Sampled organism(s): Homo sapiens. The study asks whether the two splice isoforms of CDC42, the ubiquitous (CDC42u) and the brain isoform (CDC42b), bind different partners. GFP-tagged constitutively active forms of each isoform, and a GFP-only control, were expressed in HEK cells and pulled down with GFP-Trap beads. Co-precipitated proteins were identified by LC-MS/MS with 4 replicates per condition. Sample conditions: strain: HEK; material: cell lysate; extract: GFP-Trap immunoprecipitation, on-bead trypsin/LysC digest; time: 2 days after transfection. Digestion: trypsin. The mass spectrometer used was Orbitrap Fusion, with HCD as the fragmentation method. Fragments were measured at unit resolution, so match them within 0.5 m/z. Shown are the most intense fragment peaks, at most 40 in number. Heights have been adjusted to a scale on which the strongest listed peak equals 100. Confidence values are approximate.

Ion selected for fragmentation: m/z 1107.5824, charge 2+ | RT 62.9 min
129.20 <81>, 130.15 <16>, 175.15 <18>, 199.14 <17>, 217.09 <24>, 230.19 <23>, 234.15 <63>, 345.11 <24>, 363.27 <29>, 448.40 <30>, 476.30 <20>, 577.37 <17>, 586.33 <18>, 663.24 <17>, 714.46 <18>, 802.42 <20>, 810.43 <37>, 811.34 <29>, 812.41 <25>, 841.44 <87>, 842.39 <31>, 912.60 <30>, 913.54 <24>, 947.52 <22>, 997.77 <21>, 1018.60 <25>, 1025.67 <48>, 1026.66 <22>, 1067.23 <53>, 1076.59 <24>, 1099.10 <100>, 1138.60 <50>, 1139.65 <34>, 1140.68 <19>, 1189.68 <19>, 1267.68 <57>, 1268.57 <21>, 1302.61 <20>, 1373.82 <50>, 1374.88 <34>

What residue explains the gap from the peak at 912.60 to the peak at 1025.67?
Spacing 113.07 -> leucine or isoleucine (L/I), residue mass 113.08.

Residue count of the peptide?
The peptide has 19 residues.

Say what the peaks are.
234.15 -> y(2) +SK, 363.27 -> y(3) +E, 476.30 -> y(4) +I, 577.37 -> y(5) +T, 947.52 -> y(8) +QQN, 1076.59 -> y(9) +E, 1189.68 -> y(10) +L, 1302.61 -> y(11) +L, 1373.82 -> y(12) +A, 199.14 -> b(2) +VV, 841.44 -> b(7), 912.60 -> b(8) +A, 1025.67 -> b(9) +L, 1138.60 -> b(10) +L, 1267.68 -> b(11) +E, 129.20 -> y(1)-H2O, 217.09 -> y(2)-NH3, 345.11 -> y(3)-H2O, 802.42 -> y(7)-NH3, 586.33 -> y(10)-H2O^2+, 842.39 -> b(7) isotope, 1026.66 -> b(9) isotope, 1139.65 -> b(10) isotope, 1268.57 -> b(11) isotope, 1374.88 -> y(12) isotope

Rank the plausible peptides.
VVERELDALLEQQNTIESK (prob. 0.99)

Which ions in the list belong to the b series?
b2, b7, b8, b9, b10 and b11.

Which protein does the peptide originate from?
Conserved oligomeric Golgi complex subunit 4 (COG4, Q9H9E3), residues 55 to 73.